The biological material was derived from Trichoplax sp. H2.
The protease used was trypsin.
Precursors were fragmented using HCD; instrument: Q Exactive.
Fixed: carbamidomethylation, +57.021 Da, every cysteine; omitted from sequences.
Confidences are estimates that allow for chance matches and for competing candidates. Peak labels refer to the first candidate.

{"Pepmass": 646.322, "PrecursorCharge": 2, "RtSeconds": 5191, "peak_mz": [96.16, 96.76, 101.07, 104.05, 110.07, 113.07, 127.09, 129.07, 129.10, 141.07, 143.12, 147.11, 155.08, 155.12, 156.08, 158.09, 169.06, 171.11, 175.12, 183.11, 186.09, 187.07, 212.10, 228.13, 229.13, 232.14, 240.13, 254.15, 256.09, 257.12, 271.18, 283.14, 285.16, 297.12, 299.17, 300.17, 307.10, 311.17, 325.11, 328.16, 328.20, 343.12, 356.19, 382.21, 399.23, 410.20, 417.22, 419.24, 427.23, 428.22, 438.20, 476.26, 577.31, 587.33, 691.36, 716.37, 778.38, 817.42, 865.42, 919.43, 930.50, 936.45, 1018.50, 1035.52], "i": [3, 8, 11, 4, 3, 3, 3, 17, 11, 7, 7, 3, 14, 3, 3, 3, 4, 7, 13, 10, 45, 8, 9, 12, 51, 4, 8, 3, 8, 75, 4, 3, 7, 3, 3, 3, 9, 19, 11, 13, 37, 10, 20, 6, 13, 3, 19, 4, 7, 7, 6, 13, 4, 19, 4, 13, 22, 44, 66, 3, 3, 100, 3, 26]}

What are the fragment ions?
a2 101.07, GP-CO internal 127.09, b2 129.07, AV-CO internal 143.12, GP internal 155.08, a3 158.09, AV internal 171.11, y1 175.12, b3 186.09, GAV internal 228.13, a4 229.13, b4 257.12, AGAV internal 299.17, a5 328.20, b5 356.19, a6 399.23, y3 419.24, b6 427.23, y4 476.26, y5 577.31, y6 691.36, y7 778.38, y8 865.42, y9-NH3 919.43, y9 936.45, y10-NH3 1018.50, y10 1035.52

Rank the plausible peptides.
{"GAGAVASSNTGPFR": 0.99}

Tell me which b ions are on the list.
b2, b3, b4, b5 and b6.